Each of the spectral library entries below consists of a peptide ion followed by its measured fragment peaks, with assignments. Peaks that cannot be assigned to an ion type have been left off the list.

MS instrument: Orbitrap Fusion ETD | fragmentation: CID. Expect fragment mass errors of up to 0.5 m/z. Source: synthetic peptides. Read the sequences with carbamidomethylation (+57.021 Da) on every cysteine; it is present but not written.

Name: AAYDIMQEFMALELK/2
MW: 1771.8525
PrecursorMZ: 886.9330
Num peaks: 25
389.18 48 y3
502.32 56 y4
534.18 37 b5
573.30 64 y5
665.26 36 b6
704.32 47 y6
793.35 30 b7
816.08 49 y13^2
851.41 69 y7
878.18 100 precursor-H2O^2
922.29 31 b8
980.49 59 y8
1069.39 34 b9
1108.52 82 y9
1109.51 40 y9 iso1
1200.49 48 b10
1201.56 45 b10 iso1
1239.55 99 y10
1240.52 80 y10 iso1
1271.51 48 b11
1272.52 41 b11 iso1
1384.54 76 b12
1385.57 56 b12 iso1
1513.59 34 b13
1514.61 31 b13 iso1
Estimated confidence: very strong, 99%

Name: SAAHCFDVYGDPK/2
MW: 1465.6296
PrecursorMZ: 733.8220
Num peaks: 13
244.13 33 y2
527.15 8 b5
619.30 28 y10^2
654.72 14 y11^2
678.23 18 y6
724.57 83 precursor-H2O^2
789.25 9 b7
888.33 9 b8
940.27 14 y8
1051.43 9 b9
1100.49 18 y9
1223.42 100 b11
1224.38 17 b11 iso1
Estimated confidence: very strong, 99%

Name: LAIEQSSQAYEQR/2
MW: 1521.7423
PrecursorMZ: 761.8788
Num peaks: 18
303.20 13 y2
432.18 34 y3
595.21 38 y4
596.23 12 y4 iso1
613.27 12 y10^2
642.21 13 b6
666.31 29 y5
669.64 31 y11^2
705.33 23 y12^2
752.68 100 precursor-H2O^2
794.26 18 y6
857.40 12 b8
881.35 25 y7
928.48 25 b9
968.34 38 y8
1091.44 25 b10
1096.39 28 y9
1225.48 14 y10
Estimated confidence: very strong, 99%